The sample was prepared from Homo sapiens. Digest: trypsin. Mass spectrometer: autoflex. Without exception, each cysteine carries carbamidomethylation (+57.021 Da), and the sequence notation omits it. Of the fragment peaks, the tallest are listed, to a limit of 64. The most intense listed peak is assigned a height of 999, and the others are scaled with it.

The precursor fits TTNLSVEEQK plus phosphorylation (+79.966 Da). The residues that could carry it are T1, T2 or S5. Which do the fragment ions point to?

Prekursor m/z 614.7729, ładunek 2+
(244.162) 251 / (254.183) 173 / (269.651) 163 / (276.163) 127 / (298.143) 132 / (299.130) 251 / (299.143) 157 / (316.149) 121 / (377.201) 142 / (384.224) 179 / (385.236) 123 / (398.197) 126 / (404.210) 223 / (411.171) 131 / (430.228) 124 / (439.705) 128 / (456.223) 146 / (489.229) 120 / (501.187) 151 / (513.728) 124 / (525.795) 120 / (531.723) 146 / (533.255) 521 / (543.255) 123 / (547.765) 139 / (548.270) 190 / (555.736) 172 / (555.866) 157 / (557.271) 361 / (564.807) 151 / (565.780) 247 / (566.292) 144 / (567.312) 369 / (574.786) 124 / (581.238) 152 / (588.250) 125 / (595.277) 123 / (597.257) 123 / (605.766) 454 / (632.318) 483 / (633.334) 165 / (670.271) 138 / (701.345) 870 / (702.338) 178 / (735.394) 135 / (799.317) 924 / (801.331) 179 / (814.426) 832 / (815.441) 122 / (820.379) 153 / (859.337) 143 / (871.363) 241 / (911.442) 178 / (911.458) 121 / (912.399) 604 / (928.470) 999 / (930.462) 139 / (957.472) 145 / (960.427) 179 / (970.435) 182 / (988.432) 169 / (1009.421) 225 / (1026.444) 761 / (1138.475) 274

The signal assigned to y6 at 799.317, y7 at 912.399 and y8 at 1026.444 is compatible with S5 and not with T2. A fit to y6 at 799.317, y7 at 912.399 and y8 at 1026.444 is obtained with S5 and not with T1. The modification is assigned to S5: TTNLS[Phospho]VEEQK.

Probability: 0.99
Ions assigned:
299.130 → b3-H2O
404.210 → y3
430.228 → b4
513.728 → y8++
533.255 → y4
555.736 → y9-NH3++
565.780 → parent-H3PO4++
605.766 → parent-H2O++
632.318 → y5
701.345 → y6-H3PO4
799.317 → y6
814.426 → y7-H3PO4
912.399 → y7
928.470 → y8-H3PO4
1009.421 → y8-NH3
1026.444 → y8